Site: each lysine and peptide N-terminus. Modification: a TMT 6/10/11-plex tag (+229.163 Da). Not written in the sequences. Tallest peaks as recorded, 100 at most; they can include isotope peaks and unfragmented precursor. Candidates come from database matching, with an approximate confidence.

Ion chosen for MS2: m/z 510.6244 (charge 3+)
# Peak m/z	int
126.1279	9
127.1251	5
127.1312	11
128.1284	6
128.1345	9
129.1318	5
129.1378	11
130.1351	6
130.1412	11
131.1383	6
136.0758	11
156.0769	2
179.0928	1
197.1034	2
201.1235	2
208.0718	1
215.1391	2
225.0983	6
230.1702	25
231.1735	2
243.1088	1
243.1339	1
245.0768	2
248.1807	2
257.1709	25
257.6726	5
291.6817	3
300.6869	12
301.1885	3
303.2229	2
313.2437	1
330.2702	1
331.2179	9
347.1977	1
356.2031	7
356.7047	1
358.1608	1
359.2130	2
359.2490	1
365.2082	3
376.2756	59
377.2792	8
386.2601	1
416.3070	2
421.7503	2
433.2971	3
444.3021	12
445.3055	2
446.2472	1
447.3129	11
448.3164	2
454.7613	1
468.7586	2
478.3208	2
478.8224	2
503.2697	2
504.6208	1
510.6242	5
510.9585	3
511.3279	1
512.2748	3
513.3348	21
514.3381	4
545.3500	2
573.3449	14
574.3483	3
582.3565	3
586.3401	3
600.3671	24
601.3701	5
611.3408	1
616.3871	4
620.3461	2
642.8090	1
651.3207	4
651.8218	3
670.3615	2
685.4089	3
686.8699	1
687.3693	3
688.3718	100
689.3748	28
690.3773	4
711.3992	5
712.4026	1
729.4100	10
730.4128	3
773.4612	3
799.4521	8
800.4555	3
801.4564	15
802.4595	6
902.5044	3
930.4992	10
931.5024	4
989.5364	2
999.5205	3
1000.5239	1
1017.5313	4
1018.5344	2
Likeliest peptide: TIEDIESHK, probability 99%
Mods: only the fixed ones; Bonds covered: 8 of 8; Source protein: GH09980p (pot, Q9VYS2); Position in protein: 536-544
Assigned peaks: 126.13 -> tag reporter, 127.13 -> tag reporter, 127.13 -> tag reporter, 128.13 -> tag reporter, 128.13 -> tag reporter, 129.13 -> tag reporter, 129.14 -> tag reporter, 130.14 -> tag reporter, 130.14 -> tag reporter, 131.14 -> tag reporter, 197.10 -> internal SH-CO, 215.14 -> internal IE-CO, 225.10 -> internal SH, 230.17 -> intact tag, 231.17 -> intact tag isotope, 243.13 -> internal IE, 245.08 -> internal ED, 257.17 -> y2 2+, 257.67 -> y2 2+ isotope, 291.68 -> y3-H2O 2+, 300.69 -> y3 2+, 301.19 -> y3 2+ isotope, 303.22 -> a1, 331.22 -> b1, 356.20 -> y4-H2O 2+, 356.70 -> y4-H2O 2+ isotope, 358.16 -> internal IED, 359.25 -> y1-NH3, 365.21 -> y4 2+, 376.28 -> y1, 377.28 -> y1 isotope, 416.31 -> a2, 421.75 -> y5 2+, 444.30 -> b2, 445.31 -> b2 isotope, 504.62 -> parent-H2O 3+, 510.62 -> parent 3+, 510.96 -> parent 3+ isotope, 513.33 -> y2, 514.34 -> y2 isotope, 545.35 -> a3, 573.34 -> b3, 574.35 -> b3 isotope, 582.36 -> y3-H2O, 600.37 -> y3, 601.37 -> y3 isotope, 670.36 -> b4-H2O, 688.37 -> b4, 689.37 -> b4 isotope, 690.38 -> b4 2nd isotope, 711.40 -> y4-H2O, 712.40 -> y4-H2O isotope, 729.41 -> y4, 730.41 -> y4 isotope, 773.46 -> a5, 801.46 -> b5, 802.46 -> b5 isotope, 902.50 -> a6, 930.50 -> b6, 931.50 -> b6 isotope, 989.54 -> a7, 999.52 -> b7-H2O, 1000.52 -> b7-H2O isotope, 1017.53 -> b7, 1018.53 -> b7 isotope

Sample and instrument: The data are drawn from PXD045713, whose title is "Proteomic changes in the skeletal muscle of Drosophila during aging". Source species: Drosophila melanogaster. Recorded for this sample: run type: fraction series; strain: w1118; material: thorax (skeletal muscle), male; mixed conditions: age 1 week and 8 weeks; fraction: 8. The sample was digested using trypsin. The mass spectrometer used was Orbitrap Fusion, with HCD as the fragmentation method.